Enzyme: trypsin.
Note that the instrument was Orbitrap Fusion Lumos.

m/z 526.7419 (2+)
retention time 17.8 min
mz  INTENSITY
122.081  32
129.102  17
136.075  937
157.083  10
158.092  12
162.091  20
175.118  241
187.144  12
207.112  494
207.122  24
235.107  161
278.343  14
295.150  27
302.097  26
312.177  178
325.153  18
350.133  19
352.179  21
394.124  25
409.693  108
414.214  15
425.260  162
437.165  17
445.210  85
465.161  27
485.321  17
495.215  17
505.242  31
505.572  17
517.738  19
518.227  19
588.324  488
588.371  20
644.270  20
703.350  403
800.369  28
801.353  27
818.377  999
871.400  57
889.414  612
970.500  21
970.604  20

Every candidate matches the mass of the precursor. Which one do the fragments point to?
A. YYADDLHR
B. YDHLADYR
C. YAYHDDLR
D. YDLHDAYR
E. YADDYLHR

E, peptide YADDYLHR. Match counts for b and y ions: 5 for A, 3 for B, 6 for C, 4 for D and 13 for E.

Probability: 0.99
Assignments:
818.377	y6
136.075	imm Y
889.414	y7
207.112	a2
588.324	y4
703.350	y5
175.118	y1
312.177	y2
425.260	y3
235.107	b2
409.693	y6(2+)
445.210	y7(2+)
871.400	y7-H2O
800.369	y6-H2O
465.161	b4
801.353	y6-NH3
295.150	y2-NH3
302.097	internal ADD
394.124	internal DDY
352.179	y5(2+)
350.133	b3
518.227	precursor-NH3(2+)
517.738	precursor-H2O(2+)
437.165	a4
414.214	internal YLH
158.092	y1-NH3